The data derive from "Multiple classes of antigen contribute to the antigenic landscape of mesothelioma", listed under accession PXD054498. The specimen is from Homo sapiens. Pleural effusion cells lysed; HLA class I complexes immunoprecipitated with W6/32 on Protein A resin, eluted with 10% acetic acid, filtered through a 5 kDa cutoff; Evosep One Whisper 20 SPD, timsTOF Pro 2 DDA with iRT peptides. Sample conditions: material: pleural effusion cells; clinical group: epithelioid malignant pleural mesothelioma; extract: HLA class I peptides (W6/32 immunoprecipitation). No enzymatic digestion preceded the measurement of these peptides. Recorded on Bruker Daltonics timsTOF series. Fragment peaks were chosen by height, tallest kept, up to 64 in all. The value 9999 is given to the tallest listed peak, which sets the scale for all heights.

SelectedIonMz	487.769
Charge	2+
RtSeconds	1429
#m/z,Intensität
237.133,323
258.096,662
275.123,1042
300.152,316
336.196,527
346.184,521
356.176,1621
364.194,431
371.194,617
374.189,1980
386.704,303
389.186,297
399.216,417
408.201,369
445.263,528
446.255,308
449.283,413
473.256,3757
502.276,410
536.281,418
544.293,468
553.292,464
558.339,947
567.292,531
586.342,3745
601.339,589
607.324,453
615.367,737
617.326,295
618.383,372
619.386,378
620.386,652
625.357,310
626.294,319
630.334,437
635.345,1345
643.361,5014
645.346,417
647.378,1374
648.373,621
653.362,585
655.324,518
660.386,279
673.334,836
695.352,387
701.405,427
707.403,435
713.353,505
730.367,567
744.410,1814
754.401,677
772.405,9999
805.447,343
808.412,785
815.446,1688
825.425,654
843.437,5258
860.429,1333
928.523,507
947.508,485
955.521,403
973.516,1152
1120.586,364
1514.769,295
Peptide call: HHVVLGEAL
ID confidence: 99%
PTMs: none; Molecular formula: C44H71N13O12; Matched intensity: 68%; Protein match: Stabilin-1 (STAB1, Q9NY15); Protein positions: 1189-1197; Precursor neutral mass: 973.523 Da
Annotation:
502.276  y5+
601.339  y6+
275.123  b2+
374.189  b3+
473.256  b4+
237.133  b4++
586.342  b5+
643.361  b6+
772.405  b7+
386.704  b7++
843.437  b8+
371.194  y4-H2O+
356.176  b3-H2O+
625.357  b6-H2O+
754.401  b7-H2O+
825.425  b8-H2O+
346.184  a3+
445.263  a4+
558.339  a5+
615.367  a6+
744.410  a7+
815.446  a8+
300.152  internal-LGE
336.196  internal-HVV
399.216  internal-VLGE
449.283  internal-HVVL